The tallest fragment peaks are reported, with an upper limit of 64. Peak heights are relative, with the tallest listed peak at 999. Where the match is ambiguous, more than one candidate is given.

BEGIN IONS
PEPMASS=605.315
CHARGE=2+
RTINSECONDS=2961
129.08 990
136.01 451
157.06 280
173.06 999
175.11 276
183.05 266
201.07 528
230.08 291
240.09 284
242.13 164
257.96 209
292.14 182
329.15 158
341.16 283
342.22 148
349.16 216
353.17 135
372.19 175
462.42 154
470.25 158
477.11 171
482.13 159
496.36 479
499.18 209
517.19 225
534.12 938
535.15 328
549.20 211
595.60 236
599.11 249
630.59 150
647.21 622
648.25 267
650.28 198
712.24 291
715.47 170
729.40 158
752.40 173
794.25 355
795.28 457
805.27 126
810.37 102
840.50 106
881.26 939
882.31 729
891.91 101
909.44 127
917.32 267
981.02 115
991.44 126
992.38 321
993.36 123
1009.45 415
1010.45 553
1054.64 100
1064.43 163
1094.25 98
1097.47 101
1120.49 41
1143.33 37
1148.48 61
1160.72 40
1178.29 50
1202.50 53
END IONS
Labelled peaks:
173.06 a2
881.26 y8
534.12 y5
647.21 y6
201.07 b2
1009.45 y9
794.25 y7
535.15 y5 iso1
157.06 y1-H2O
175.11 y1
648.25 y6 iso1
183.05 b2-H2O
517.19 y5-NH3
349.16 y3
477.11 y4
329.15 b3
991.44 y9-H2O
Rank 1: SLQSFLGQSSR
Estimated probability: 0.99
Calculated monoisotopic mass: 1208.6149 Da | Bond coverage: 8 of 10 | Order taken from the database: S1-L2

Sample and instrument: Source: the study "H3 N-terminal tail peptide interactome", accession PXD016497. The sample analysed here came from Xenopus laevis. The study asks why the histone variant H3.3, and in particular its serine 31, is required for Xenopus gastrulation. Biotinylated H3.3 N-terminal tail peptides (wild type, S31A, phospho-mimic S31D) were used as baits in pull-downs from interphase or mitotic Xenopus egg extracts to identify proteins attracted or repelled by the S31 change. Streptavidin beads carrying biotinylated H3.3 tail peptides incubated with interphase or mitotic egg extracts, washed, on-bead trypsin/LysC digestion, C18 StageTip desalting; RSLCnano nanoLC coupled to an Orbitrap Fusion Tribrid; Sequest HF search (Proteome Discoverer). The sample: material: egg extract; extract: biotinylated H3.3 N-terminal tail peptide pull-down, streptavidin beads. The peptides come from proteins digested with trypsin. Fragmentation method: HCD. The fragment scans are low resolution (about ±0.5 m/z).